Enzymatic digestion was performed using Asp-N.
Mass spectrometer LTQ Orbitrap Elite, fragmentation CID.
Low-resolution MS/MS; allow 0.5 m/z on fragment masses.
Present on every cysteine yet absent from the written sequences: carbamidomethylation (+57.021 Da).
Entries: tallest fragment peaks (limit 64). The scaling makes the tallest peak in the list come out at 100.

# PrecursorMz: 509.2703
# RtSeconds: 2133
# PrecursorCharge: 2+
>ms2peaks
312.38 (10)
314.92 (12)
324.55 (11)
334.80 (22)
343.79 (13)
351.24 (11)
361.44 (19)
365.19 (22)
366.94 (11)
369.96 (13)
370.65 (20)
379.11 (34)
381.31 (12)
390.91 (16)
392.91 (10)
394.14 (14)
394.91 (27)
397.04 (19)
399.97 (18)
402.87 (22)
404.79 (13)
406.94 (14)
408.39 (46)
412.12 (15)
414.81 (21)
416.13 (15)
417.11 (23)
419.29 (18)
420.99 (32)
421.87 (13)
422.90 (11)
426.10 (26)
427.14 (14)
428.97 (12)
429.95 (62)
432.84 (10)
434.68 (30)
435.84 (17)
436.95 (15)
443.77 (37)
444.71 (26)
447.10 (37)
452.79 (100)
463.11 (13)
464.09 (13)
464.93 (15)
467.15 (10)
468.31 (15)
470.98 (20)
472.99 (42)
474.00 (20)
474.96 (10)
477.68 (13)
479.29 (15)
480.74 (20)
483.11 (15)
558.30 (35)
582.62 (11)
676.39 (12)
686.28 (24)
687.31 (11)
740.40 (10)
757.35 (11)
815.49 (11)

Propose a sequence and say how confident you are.
[+42.0106]-SGSRKQEAI
Confidence: secure, 99%
Alternative assignments: none found

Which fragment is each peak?
b4 (429.95) | b7 2+ (408.39) | b8 2+ (443.77) | b5 (558.30) | b6 (686.28) | b4-H2O (412.12) | b6 M+1 (687.31) | b7 (815.49)

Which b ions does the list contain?
b4, b5, b6, b7 and b8.

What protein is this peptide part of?
UBX domain-containing protein 10 (ucp10, O74498), residues 2 to 10.

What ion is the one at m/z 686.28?
The m/z 686.28 peak is b6, meaning the first 6 residues (SGSRKQ), charge 1+.